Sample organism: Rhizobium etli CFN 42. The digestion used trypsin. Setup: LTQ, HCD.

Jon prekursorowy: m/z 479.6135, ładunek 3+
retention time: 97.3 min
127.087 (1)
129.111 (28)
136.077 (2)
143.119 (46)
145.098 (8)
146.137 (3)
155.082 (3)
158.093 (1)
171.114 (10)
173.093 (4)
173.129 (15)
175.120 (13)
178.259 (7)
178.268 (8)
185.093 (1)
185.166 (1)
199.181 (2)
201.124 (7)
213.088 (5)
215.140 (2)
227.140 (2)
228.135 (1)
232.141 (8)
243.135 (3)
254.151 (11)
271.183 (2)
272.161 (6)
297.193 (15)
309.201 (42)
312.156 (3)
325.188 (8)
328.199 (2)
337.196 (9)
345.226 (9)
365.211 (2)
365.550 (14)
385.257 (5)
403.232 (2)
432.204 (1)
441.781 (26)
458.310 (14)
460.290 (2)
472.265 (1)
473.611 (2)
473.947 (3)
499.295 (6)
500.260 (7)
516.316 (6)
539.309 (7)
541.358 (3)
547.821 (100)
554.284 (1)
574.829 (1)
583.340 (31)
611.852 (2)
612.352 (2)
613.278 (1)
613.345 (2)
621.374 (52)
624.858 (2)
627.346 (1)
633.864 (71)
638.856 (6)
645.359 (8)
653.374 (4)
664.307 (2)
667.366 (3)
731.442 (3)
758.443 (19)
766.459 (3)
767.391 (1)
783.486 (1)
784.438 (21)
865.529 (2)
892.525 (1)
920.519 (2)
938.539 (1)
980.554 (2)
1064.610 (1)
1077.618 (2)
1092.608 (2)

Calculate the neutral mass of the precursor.
(m/z − 1.00728) × 3 = 1435.819 Da.

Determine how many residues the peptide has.
13 residues long.

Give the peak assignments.
175.120 is y1+ | 385.257 is y3+ | 541.358 is y4+ | 271.183 is y4++ | 783.486 is y6+ | 441.781 is y7++ | 499.295 is y8++ | 547.821 is y9++ | 583.340 is y10++ | 633.864 is y11++ | 171.114 is b2+ | 272.161 is b3+ | 158.093 is y1-NH3+ | 653.374 is y5-NH3+ | 766.459 is y6-NH3+ | 865.529 is y7-NH3+ | 980.554 is y8-NH3+ | 1077.618 is y9-NH3+ | 539.309 is y9-NH3++ | 574.829 is y10-NH3++ | 624.858 is y11-H2O++ | 254.151 is b3-H2O+ | 325.188 is b4-H2O+ | 143.119 is a2+ | 473.611 is precursor-H2O+++ | 145.098 is int TA-CO | 155.082 is int TA-H2O | 173.093 is int TA | 185.093 is int PD-CO | 213.088 is int PD | 215.140 is int LT | 243.135 is int IE | 312.156 is int PDV | 554.284 is int PDVIE | 473.947 is precursor-H2O+++ iso1

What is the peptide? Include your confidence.
* GLTAPDVIERPLR (0.99)
Likely also present: TVIEIIDR [z=2] - 201.124 is b2+ | 403.232 is y3+ | 516.316 is y4+ | 645.359 is y5+ | 758.443 is y6+